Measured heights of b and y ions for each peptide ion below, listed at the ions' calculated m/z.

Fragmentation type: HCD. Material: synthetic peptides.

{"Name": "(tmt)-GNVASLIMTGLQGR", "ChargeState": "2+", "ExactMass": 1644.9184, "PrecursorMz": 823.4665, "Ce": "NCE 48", "peakList": [[175.119, 52, "y1"], [232.140, 19, "y2"], [287.192, 51, "b1"], [360.199, 12, "y3"], [401.235, 99, "b2"], [500.303, 58, "b3"], [530.305, 16, "y5"], [571.340, 63, "b4"], [631.352, 11, "y6"], [658.372, 100, "b5"], [762.393, 10, "y7"], [771.456, 62, "b6"], [875.477, 8, "y8"], [884.540, 20, "b7"], [988.561, 4, "y9"], [1015.581, 5, "b8"], [1075.593, 7, "y10"], [1116.628, 4, "b9"], [1146.630, 9, "y11"]]}

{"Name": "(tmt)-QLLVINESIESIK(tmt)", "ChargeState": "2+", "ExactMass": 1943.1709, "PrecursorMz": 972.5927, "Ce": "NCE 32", "peakList": [[358.229, 57, "b1"], [376.276, 79, "y1"], [471.313, 58, "b2"], [489.360, 23, "y2"], [576.392, 46, "y3"], [584.397, 90, "b3"], [683.465, 100, "b4"], [705.434, 33, "y4"], [796.549, 50, "b5"], [818.518, 12, "y5"], [905.551, 34, "y6"], [910.592, 16, "b6"], [1034.593, 18, "y7"], [1039.635, 20, "b7"], [1126.667, 11, "b8"], [1148.636, 66, "y8"], [1239.751, 7, "b9"], [1261.720, 73, "y9"], [1360.788, 42, "y10"], [1368.794, 16, "b10"], [1455.826, 8, "b11"], [1473.873, 31, "y11"], [1568.910, 7, "b12"], [1586.957, 25, "y12"]]}

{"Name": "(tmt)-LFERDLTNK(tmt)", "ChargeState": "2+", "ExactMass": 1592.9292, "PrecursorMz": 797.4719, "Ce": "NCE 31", "peakList": [[343.254, 38, "b1"], [376.276, 70, "y1"], [488.293, 63, "y6^2+"], [490.323, 33, "b2"], [591.366, 19, "y3"], [609.838, 10, "b8^2+"], [619.365, 44, "b3"], [626.348, 13, "y8^2+"], [704.450, 86, "y4"], [775.466, 100, "b4"], [819.477, 42, "y5"], [890.493, 74, "b5"], [975.578, 31, "y6"], [1003.577, 12, "b6"], [1104.625, 19, "b7"], [1218.668, 30, "b8"], [1251.689, 11, "y8"]]}

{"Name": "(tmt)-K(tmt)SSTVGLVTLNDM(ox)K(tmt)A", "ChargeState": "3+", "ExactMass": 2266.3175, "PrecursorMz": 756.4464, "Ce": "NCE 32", "peakList": [[294.218, 3, "b1^2+"], [337.734, 1, "b2^2+"], [381.250, 3, "b3^2+"], [412.213, 2, "y5^2+"], [431.774, 15, "b4^2+"], [447.313, 13, "y2"], [468.755, 3, "y6^2+"], [481.308, 17, "b5^2+"], [509.818, 69, "b6^2+"], [519.279, 2, "y7^2+"], [566.361, 100, "b7^2+"], [587.428, 5, "b1"], [594.348, 9, "y3"], [615.895, 69, "b8^2+"], [625.355, 16, "y9^2+"], [666.419, 47, "b9^2+"], [709.375, 7, "y4"], [722.961, 5, "b10^2+"], [779.982, 6, "b11^2+"], [823.418, 20, "y5"], [837.496, 8, "b12^2+"], [862.540, 3, "b4"], [936.502, 7, "y6"], [961.608, 6, "b5"], [1018.630, 10, "b6"], [1037.550, 11, "y7"], [1131.714, 10, "b7"], [1136.618, 4, "y8"], [1230.782, 8, "b8"], [1306.724, 2, "y10"], [1331.830, 2, "b9"]]}

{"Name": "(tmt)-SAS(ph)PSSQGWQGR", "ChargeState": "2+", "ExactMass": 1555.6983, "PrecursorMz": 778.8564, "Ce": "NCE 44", "peakList": [[175.119, 72, "y1"], [232.140, 22, "y2"], [317.202, 100, "b1"], [360.199, 15, "y3"], [388.239, 53, "b2"], [546.278, 10, "y4"], [603.300, 22, "y5"], [731.358, 9, "y6"], [818.390, 12, "y7"], [905.422, 8, "y8"], [1002.475, 53, "y9"]]}

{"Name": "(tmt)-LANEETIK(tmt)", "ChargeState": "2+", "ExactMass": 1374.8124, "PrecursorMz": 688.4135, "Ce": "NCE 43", "peakList": [[343.254, 100, "b1"], [376.276, 97, "y1"], [414.291, 46, "b2"], [489.360, 29, "y2"], [528.334, 31, "b3"], [590.407, 28, "y3"], [657.377, 29, "b4"], [719.450, 14, "y4"], [786.419, 30, "b5"], [848.493, 6, "y5"], [887.467, 21, "b6"], [962.536, 7, "y6"], [1000.551, 5, "b7"], [1033.573, 12, "y7"]]}

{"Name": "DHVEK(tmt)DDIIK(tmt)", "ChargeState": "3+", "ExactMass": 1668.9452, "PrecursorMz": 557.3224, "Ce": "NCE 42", "peakList": [[253.093, 100, "b2"], [352.162, 15, "b3"], [376.276, 31, "y1"], [419.735, 2, "b5^2+"], [477.248, 4, "b6^2+"], [481.204, 2, "b4"], [489.360, 22, "y2"], [534.762, 5, "b7^2+"], [595.381, 9, "y6^2+"], [602.444, 15, "y3"], [659.903, 15, "y7^2+"], [709.437, 14, "y8^2+"], [717.471, 6, "y4"], [832.498, 5, "y5"], [1068.516, 1, "b7"]]}

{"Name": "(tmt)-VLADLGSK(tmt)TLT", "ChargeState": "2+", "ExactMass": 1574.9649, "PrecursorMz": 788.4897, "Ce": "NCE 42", "peakList": [[329.239, 73, "b1"], [442.323, 42, "b2"], [513.360, 21, "b3"], [621.895, 13, "b8^2+"], [628.387, 100, "b4"], [672.419, 17, "b9^2+"], [691.455, 10, "y4"], [728.961, 5, "b10^2+"], [741.471, 17, "b5"], [778.487, 8, "y5"], [798.492, 17, "b6"], [835.509, 21, "y6"], [885.524, 13, "b7"], [948.593, 29, "y7"], [1063.620, 11, "y8"], [1134.657, 13, "y9"], [1247.741, 14, "y10"]]}

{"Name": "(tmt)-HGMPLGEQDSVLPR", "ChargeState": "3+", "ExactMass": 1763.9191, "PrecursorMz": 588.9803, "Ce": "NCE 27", "peakList": [[175.119, 4, "y1"], [212.629, 2, "b2^2+"], [272.172, 23, "y2"], [278.149, 13, "b3^2+"], [326.676, 16, "b4^2+"], [367.229, 3, "b1"], [383.218, 11, "b5^2+"], [385.256, 18, "y3"], [407.725, 6, "y7^2+"], [411.728, 13, "b6^2+"], [424.251, 9, "b2"], [472.246, 1, "y8^2+"], [476.250, 18, "b7^2+"], [484.324, 9, "y4"], [540.279, 6, "b8^2+"], [555.291, 100, "b3"], [557.299, 5, "y10^2+"], [571.356, 27, "y5"], [597.792, 14, "b9^2+"], [605.825, 25, "y11^2+"], [641.308, 9, "b10^2+"], [652.344, 1, "b4"], [686.383, 39, "y6"], [690.843, 1, "b11^2+"], [765.428, 18, "b5"], [814.442, 22, "y7"], [822.449, 10, "b6"], [943.484, 6, "y8"], [951.492, 12, "b7"], [1000.506, 28, "y9"], [1113.590, 4, "y10"], [1210.643, 2, "y11"]]}